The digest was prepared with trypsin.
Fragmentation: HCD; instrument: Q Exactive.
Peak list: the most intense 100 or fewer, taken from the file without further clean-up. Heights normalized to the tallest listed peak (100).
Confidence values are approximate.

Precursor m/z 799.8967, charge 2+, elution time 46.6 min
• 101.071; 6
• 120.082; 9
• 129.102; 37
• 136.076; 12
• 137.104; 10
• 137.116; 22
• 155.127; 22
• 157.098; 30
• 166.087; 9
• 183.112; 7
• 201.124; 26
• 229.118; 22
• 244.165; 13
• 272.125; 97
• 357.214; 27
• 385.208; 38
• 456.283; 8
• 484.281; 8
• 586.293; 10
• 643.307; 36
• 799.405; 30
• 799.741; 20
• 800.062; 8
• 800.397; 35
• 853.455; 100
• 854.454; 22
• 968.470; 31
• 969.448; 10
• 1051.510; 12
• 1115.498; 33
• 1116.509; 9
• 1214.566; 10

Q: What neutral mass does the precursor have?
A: From (m/z − 1.00728) × 2 we get 1597.779 Da.

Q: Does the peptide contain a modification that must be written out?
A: Yes, modified as follows: oxidation on M6 and a heavy SILAC label on K16.

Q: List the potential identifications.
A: GVDIVM(ox)DPLGGSDTAK(+8)
Conf.: 99%
Other candidates: none

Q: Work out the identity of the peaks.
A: y9 (853.455), b3 (272.125), b4 (385.208), a2 (129.102), y7 (643.307), y11 (1115.498), y10 (968.470), b2 (157.098), a4 (357.214), internal-DI-CO (201.124), y9 iso1 (854.454), y1 (155.127), y1-H2O (137.116), internal-DI (229.118), y11-CH4SO (1051.510), y6 (586.293), y12 (1214.566), y11 iso1 (1116.509), b5 (484.281), a5 (456.283)